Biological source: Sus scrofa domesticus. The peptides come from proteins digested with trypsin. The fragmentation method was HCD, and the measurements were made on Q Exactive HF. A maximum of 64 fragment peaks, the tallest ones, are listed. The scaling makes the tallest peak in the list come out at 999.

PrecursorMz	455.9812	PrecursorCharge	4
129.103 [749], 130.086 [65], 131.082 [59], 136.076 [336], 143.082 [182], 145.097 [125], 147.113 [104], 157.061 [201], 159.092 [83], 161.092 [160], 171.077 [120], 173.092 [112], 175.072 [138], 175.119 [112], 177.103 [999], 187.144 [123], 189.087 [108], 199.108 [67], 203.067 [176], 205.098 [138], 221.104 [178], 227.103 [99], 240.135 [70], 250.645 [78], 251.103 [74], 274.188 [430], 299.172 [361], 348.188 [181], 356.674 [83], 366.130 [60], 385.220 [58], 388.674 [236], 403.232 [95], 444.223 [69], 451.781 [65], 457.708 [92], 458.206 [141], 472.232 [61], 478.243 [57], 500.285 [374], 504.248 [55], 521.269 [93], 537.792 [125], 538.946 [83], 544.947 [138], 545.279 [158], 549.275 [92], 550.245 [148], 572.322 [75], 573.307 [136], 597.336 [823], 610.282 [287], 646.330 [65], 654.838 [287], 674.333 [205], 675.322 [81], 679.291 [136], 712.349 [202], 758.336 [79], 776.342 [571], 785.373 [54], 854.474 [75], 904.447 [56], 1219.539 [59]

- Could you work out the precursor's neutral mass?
  1819.896 Da, the result of (m/z minus 1.00728) times 4.

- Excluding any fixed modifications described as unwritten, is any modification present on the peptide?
  No, there is none to report.

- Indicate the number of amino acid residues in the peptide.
  Its length is 17 residues.

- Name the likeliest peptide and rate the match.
  STATIKWEKPESDGGSK
Confidence: almost certain

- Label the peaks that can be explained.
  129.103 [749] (y1-H2O), 130.086 [65] (y1-NH3), 131.082 [59] (?), 136.076 [336] (?), 143.082 [182] (?), 145.097 [125] (?), 147.113 [104] (y1), 157.061 [201] (?), 159.092 [83] (immonium W), 161.092 [160] (a2), 171.077 [120] (b2-H2O), 173.092 [112] (?), 175.072 [138] (?), 175.119 [112] (?), 177.103 [999] (?), 187.144 [123] (?), 189.087 [108] (b2), 199.108 [67] (?), 203.067 [176] (?), 205.098 [138] (?), 221.104 [178] (?), 227.103 [99] (?), 240.135 [70] (?), 250.645 [78] (?), 251.103 [74] (?), 274.188 [430] (?), 299.172 [361] (?), 348.188 [181] (y4), 356.674 [83] (?), 366.130 [60] (?), 385.220 [58] (?), 388.674 [236] (y8²⁺), 403.232 [95] (?), 444.223 [69] (internal KWE), 451.781 [65] (?), 457.708 [92] (?), 458.206 [141] (?), 472.232 [61] (?), 478.243 [57] (?), 500.285 [374] (?), 504.248 [55] (?), 521.269 [93] (y14³⁺), 537.792 [125] (?), 538.946 [83] (?), 544.947 [138] (y15³⁺), 545.279 [158] (y15³⁺ M+1), 549.275 [92] (?), 550.245 [148] (y6), 572.322 [75] (internal KWEK), 573.307 [136] (?), 597.336 [823] (?), 610.282 [287] (y11²⁺), 646.330 [65] (?), 654.838 [287] (?), 674.333 [205] (y12²⁺), 675.322 [81] (?), 679.291 [136] (y7), 712.349 [202] (?), 758.336 [79] (y8-H2O), 776.342 [571] (y8), 785.373 [54] (b15-H2O²⁺), 854.474 [75] (?), 904.447 [56] (y9), 1219.539 [59] (?)

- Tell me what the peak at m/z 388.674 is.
  mz=388.674; ion=y8²⁺; description=the last 8 residues (PESDGGSK), charge 2+

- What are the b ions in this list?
  b2.

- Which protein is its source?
  Titin (A0A480SN35), residues 20085 to 20101; the same sequence is also encoded elsewhere (other genes: 19).

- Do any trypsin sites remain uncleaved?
  The sequence shows 1: after K6.